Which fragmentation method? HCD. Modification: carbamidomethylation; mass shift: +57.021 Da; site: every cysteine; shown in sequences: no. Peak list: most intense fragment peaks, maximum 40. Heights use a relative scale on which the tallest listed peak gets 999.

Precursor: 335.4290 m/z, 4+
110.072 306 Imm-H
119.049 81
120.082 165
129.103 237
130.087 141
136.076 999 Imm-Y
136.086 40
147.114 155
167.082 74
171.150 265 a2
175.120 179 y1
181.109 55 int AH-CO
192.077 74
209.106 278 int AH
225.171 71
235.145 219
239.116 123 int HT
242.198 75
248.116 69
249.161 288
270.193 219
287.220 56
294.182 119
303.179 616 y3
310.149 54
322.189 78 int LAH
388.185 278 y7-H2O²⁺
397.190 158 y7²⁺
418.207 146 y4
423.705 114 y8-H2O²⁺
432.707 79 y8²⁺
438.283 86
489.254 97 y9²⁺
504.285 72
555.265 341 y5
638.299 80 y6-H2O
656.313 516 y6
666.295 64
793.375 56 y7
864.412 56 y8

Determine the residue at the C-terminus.
The residue is arginine (R).

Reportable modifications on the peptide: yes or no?
None to report.

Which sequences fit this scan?
VVYLAHTHDGAR
ID confidence: 99%
Alternatives: none

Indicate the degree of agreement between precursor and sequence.
m/z calculated: 335.4283. Resulting error: +2.1 ppm.

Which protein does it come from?
Pumilio homolog 3 (PUM3, Q15397), residues 355 to 366.

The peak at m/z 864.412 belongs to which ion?
m/z 864.412: y8, the last 8 residues (AHTHDGAR), charge 1+.